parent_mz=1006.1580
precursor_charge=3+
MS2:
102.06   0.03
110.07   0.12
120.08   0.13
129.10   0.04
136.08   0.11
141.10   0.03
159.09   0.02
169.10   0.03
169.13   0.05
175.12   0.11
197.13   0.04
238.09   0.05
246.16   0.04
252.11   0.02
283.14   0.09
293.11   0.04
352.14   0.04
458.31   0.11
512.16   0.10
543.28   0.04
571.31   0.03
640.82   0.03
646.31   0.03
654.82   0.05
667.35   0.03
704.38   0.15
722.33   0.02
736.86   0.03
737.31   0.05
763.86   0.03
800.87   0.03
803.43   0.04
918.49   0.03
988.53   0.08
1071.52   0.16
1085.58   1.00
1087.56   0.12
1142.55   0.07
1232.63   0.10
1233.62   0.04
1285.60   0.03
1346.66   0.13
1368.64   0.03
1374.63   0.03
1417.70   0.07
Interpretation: [Carbamyl]-GHNC[Carbamidomethyl]PKPVLNFYEANFPANVMDVIAR
Confidence: probable
Also possible: none close
Chemical formula: C134H202N38O38S2 | Theoretical neutral mass: 3015.4484 Da | Mass error: +1.3 ppm | Intensity explained: 78% | Bonds covered: 13 of 25 | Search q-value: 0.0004 | Source protein: Probable ATP-dependent RNA helicase DDX5 (DDX5, P17844)
Identified fragments:
y1	175.12
y2	246.16
y4	458.31
y6	704.38
y9	988.53
y10	1085.58
y10 2+	543.28
y11	1232.63
y12	1346.66
y13	1417.70
b2	238.09
b3	352.14
b4	512.16
b6	737.31
b10-H2O	1142.55
internal-PA-CO	141.10
internal-PA	169.10
internal-PV-CO	169.13
internal-PV	197.13
internal-HN	252.11
internal-PAN	283.14
internal-YE	293.11
imm. E	102.06
imm. H	110.07
imm. F	120.08
imm. Y	136.08

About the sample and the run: Sampled organism(s): Homo sapiens. Sample conditions: strain: MCF7; material: whole cell lysate; extract: affinity pull-down on immobilised UNC0965 (biotinylated UNC0638). Proteolysis was carried out with trypsin. Which instrument? Q Exactive. Processing: isotope clusters collapsed and converted to charge 1; other peaks left as measured.